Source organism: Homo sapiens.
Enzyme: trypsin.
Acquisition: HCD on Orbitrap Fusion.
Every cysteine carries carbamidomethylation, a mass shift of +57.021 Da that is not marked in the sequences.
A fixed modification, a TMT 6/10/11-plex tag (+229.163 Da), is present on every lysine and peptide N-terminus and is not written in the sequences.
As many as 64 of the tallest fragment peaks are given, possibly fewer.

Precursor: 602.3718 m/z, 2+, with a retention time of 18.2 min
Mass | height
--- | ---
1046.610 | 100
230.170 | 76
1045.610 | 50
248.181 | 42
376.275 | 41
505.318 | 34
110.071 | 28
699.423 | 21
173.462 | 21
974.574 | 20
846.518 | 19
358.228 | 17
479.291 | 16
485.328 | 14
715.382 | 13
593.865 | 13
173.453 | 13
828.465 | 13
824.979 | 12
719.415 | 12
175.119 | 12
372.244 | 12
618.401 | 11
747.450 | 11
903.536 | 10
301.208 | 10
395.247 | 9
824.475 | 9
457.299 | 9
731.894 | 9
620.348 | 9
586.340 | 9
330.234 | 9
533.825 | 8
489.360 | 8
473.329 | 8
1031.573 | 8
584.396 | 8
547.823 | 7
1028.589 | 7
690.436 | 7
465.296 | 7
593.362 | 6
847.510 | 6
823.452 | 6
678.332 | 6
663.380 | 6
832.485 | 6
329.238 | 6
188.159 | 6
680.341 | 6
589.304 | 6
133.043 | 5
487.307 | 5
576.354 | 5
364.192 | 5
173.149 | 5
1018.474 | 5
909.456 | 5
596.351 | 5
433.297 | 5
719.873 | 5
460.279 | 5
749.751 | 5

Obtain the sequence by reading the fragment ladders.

The precursor is at m/z 602.3718, its charge is 2+, and its neutral mass is 1202.729 Da.

The y ions, taken from the C-terminus, build up from water plus a proton (19.018):
y1 376.275: +357.257 = K(+229.16)
y2 505.318: +129.043 = E
y3 618.401: +113.083 = L/I
y ion 903.536: +285.135 = maybe E + R, or V + W; order not shown
MH+ - last y ion: 300.20 = A with the terminal +229.16

b ions in order from the N-terminus, measured from a proton (1.007):
b1 301.208: +300.201 = A with the terminal +229.16
b2 372.244: +71.036 = A
b4 586.340: +214.096 = maybe D + V; order not shown
b5 699.423: +113.083 = L/I
b6 828.465: +129.042 = E
Gap between the last b ion and the whole peptide (MH+, less water): 357.26 = K(+229.16)

Combined: AA[214.096 Da]LEK. These steps give only the mass of each gap. I and L are not distinguished.

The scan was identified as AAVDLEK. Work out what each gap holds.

214.096 Da is VD, whose residues add up to 214.095.
Total: 1202.728 Da calculated, 1202.729 Da from the precursor.

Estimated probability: 0.90
Assigned peaks: 230.17 [cleaved tag], 376.28 [y1], 505.32 [y2], 699.42 [b5], 828.47 [b6], 372.24 [b2], 618.40 [y3], 903.54 [y6], 301.21 [b1], 586.34 [b4], 593.36 [precursor-18^2], 487.31 [y2-18]